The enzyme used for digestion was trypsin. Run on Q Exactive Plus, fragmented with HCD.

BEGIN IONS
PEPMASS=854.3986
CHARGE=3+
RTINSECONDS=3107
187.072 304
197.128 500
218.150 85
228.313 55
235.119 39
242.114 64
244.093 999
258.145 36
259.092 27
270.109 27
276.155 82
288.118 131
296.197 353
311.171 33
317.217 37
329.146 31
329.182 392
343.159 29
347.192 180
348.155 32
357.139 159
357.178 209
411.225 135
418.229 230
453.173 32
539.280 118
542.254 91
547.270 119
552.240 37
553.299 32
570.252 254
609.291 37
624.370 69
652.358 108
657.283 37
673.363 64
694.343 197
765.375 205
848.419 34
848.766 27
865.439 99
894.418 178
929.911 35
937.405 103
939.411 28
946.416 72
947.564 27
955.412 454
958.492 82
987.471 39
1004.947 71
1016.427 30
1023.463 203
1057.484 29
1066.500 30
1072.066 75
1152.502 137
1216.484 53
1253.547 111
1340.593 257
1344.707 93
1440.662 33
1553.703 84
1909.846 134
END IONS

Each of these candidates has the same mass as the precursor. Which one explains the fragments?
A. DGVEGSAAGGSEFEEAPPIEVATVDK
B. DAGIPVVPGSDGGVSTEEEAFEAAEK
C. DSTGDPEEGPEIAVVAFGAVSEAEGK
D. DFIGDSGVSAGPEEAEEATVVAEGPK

B. The b and y ion matches total 0 for A, 20 for B, 0 for C and 0 for D.

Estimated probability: 99%
Marked peaks: y2 at 276.155, y3 at 347.192, y4 at 418.229, y5 at 547.270, y6 at 694.343, y7 at 765.375, y8 at 894.418, y9 at 1023.463, y10 at 1152.502, y11 at 1253.547, y12 at 1340.593, y15 at 1553.703, y19 at 1909.846, y19^2 at 955.412, y20^2 at 1004.947, b2 at 187.072, b3 at 244.093, b4 at 357.178, b6 at 553.299, b7 at 652.358, y2-18 at 258.145, y3-18 at 329.182, y19-18^2 at 946.416, a7 at 624.370, internal-PV at 197.128, internal-PGS at 242.114, internal-EE at 259.092, internal-PVV at 296.197, internal-DGGV at 329.146, internal-EAF at 348.155, internal-PGSD at 357.139